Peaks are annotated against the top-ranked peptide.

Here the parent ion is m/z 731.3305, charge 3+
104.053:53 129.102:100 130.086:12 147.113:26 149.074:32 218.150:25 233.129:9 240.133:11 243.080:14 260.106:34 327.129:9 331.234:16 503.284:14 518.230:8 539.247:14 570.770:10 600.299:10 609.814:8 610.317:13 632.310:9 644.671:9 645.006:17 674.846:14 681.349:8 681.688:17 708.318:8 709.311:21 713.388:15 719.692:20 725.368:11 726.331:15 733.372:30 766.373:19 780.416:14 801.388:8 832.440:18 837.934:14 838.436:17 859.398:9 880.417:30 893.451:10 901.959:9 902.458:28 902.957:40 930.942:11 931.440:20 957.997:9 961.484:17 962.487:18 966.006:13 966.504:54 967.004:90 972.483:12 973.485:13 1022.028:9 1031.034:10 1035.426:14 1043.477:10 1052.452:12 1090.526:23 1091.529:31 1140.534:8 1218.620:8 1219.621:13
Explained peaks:
- y1, 147.113
- y5, 539.247
- y8, 766.373
- y9, 880.417
- y10, 1043.477
- y11, 1140.534
- y11^2, 570.770
- b6, 726.331
- b9, 1052.452
- y1-18, 129.102
- y1-17, 130.086
- b6-18, 708.318
- b6-17, 709.311
- b9-17, 1035.426
Best candidate: QQNHFAPDNPYNGGIGYGDK - 0.90
Chemical formula: C96H134N28O32 | Cleavages seen: 7 of 19 | Protein match: Cycloartenol synthase-like protein (Amuc_0525, B2UNZ3) | Species: Akkermansia muciniphila
Another precursor seems to contribute: MQKEDGGLLKEEVTEGDIAK [z=3] - y2 218.150, b2 260.106, y3 331.234, y5 503.284, y7 733.372, y8 832.440, b8 859.398, y9 961.484, b9 972.483, y10 1090.526, y11 1218.620

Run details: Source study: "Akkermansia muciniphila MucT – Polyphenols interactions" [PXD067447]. Material from Akkermansia muciniphila ATCC BAA-835 was analysed. Sample conditions: strain: MucT (ATCC BAA-835); material: cells; medium: basal medium; treatment: vehicle control; time: 21 h. Enzymatic digestion was performed using trypsin. Spectra were acquired by HCD fragmentation; the instrument was Orbitrap Exploris 480.